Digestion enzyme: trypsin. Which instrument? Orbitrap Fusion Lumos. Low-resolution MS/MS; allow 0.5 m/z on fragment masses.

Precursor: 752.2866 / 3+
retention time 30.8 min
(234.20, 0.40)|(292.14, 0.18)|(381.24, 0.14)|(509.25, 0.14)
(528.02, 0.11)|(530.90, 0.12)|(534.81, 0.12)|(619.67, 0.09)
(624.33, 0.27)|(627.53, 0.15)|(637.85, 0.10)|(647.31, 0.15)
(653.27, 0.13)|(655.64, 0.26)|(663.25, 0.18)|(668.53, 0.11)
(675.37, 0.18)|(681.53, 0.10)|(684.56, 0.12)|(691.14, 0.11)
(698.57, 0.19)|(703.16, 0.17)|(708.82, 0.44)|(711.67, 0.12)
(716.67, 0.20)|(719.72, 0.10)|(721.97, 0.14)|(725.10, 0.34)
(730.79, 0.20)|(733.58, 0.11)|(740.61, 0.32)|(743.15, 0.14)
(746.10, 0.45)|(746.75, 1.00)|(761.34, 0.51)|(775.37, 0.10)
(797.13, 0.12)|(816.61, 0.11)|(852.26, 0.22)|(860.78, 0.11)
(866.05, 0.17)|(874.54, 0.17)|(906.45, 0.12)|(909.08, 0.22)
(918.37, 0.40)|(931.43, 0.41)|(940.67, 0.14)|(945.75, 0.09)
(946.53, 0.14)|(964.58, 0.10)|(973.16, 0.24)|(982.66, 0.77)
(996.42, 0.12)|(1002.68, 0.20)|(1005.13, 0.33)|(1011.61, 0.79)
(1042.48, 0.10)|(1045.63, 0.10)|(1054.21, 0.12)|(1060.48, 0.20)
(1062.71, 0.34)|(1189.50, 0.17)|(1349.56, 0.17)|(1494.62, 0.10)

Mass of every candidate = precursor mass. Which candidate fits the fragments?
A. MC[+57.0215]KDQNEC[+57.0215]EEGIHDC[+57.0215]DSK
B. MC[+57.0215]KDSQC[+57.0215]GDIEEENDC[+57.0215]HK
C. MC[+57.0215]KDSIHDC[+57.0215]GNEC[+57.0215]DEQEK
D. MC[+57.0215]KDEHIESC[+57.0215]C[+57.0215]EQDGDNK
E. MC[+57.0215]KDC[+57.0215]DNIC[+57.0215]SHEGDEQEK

Candidate A. Count of matched b and y ions: 25 for A, 10 for B, 6 for C, 7 for D and 8 for E.

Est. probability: 99%
Peaks accounted for:
m/z 1011.61: b16^2+
m/z 982.66: y16^2+
m/z 761.34: y6
m/z 708.82: y17^3+
m/z 931.43: y8
m/z 234.20: y2
m/z 918.37: y15^2+
m/z 1062.71: y17^2+
m/z 624.33: y5
m/z 655.64: y16^3+
m/z 1060.48: y9
m/z 730.79: y12-H2O^2+
m/z 675.37: y11^2+
m/z 292.14: b2
m/z 1189.50: y10
m/z 1349.56: y11
m/z 381.24: y6^2+
m/z 509.25: y4
m/z 530.90: y9^2+
m/z 797.13: y13^2+
m/z 906.45: b7
m/z 860.78: y14^2+
m/z 816.61: b13^2+
m/z 1494.62: b12
m/z 1042.48: y9-H2O